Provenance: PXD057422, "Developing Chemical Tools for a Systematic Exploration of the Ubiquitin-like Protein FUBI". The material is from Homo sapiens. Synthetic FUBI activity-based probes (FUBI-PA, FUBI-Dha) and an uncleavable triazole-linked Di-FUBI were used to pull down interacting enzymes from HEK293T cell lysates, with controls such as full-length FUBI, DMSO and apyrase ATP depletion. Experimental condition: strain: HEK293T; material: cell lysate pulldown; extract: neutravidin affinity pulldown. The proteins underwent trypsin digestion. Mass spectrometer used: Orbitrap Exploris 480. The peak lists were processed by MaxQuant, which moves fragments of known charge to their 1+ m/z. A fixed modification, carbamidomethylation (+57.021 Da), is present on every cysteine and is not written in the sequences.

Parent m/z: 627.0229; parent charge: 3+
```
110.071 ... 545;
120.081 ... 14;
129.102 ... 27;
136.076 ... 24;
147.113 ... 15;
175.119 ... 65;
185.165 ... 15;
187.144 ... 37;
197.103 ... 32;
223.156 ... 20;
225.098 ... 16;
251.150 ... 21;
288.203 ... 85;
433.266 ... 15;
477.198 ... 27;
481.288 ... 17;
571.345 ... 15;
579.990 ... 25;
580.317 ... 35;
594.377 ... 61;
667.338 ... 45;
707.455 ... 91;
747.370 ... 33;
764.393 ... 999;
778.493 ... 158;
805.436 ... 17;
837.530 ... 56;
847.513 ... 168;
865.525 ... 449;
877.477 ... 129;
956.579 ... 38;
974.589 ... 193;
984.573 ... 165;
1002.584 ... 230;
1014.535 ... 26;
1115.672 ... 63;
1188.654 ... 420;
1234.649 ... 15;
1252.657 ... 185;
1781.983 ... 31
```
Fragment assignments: y1 +R at 175.119, y2 +L at 288.203, y5 +SYE at 667.338, y6 +P at 764.393, y7 +L at 877.477, y8 +H at 1014.535, b4 at 481.288, b5 +L at 594.377, b6 +I at 707.455, b7 +A at 778.493, b8 +S at 865.525, b8^2 at 433.266, b9 +H at 1002.584, b10 +L at 1115.672, y6-NH3 at 747.370, b8-H2O at 847.513, b9-H2O at 984.573, a8 at 837.530, a9 at 974.589, SH-CO internal at 197.103, HL-CO internal at 223.156, SH internal at 225.098, HL internal at 251.150, PSYE internal at 477.198, H immonium at 110.071, Y immonium at 136.076
Candidates: {"[Delta:H(2)C(2)]-ARQVLIASHLPSYELR": 0.80}